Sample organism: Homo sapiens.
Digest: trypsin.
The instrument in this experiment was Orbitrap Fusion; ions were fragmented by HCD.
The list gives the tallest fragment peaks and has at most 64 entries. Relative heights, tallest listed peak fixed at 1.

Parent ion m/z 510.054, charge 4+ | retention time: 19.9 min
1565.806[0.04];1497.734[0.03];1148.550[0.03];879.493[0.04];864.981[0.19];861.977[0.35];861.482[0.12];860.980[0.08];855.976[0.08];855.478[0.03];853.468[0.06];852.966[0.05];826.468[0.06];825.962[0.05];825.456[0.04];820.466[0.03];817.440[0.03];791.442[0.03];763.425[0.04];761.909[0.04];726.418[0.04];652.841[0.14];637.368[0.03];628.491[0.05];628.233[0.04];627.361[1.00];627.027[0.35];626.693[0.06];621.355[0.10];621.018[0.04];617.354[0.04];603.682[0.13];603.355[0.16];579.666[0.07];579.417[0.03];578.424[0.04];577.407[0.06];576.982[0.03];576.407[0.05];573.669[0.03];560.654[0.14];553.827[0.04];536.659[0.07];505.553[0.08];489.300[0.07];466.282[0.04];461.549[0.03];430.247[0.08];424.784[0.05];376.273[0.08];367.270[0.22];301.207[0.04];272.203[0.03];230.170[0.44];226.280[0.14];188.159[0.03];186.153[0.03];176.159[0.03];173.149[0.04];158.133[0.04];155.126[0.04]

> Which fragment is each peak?
376.27: y1 +K[+229.1629], 367.27: y2++ +K[+229.1629], 424.78: y3++ +D, 489.30: y4++ +E, 553.83: y5++ +E, 536.66: y8+++ +SGK[+229.1629], 579.67: y9+++ +E, 301.21: b1 +[+229.1629]-A, 430.25: b2 +E, 466.28: b5++ +SGK[+229.1629], 652.84: b8++ +EED, 505.55: parent-H2O++++, 230.17: intact tag

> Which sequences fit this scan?
[+229.1629]-AESGK[+229.1629]EEDK[+229.1629]K[+229.1629]
Assignment confidence: almost certain

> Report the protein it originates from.
Translocation protein SEC62 (SEC62, Q99442), residues 115 to 124.